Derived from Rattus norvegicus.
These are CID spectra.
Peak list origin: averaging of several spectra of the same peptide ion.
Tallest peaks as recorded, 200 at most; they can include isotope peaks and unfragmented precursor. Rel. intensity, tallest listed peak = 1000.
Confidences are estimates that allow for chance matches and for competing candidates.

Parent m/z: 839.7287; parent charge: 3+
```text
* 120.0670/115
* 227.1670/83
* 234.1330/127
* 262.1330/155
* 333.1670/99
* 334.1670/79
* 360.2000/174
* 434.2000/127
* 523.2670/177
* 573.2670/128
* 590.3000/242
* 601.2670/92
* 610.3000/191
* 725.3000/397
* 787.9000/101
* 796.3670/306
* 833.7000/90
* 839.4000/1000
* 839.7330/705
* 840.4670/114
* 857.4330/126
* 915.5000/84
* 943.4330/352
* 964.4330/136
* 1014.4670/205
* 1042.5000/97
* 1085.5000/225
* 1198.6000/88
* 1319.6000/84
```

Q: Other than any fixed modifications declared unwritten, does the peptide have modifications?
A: No.

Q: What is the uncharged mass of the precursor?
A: 2516.164 Da, found by subtracting 1.00728 from the m/z and multiplying the difference by 3.

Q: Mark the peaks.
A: 360.2000: y3 +GQR, 523.2670: y4 +Y, 262.1330: y4 2+, 610.3000: y5 +S, 725.3000: y6 +D, 796.3670: y7 +A, 943.4330: y8 +F, 1014.4670: y9 +A, 1085.5000: y10 +A, 1198.6000: y11 +L, 964.4330: y18 2+, 1042.5000: y20 2+ +GV, 333.1670: b3 +NFA, 434.2000: b4 +T, 590.3000: b6 +GV, 857.4330: b9 +PAV, 1319.6000: b13, 573.2670: b6-NH3, 234.1330: a2, 833.7000: prec-H2O 3+, 839.7330: prec 3+, 601.2670: int PAVSMD

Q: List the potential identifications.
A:
- NFATGVPAVSMDELAAFADSYGQR (confidence 0.99)

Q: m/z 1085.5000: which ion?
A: mz=1085.5000; ion=y10; description=the last 10 residues (AAFADSYGQR), charge 1+

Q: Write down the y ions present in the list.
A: y3, y4, y5, y6, y7, y8, y9, y10, y11, y18 and y20.

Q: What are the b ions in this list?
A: b3, b4, b6, b9 and b13.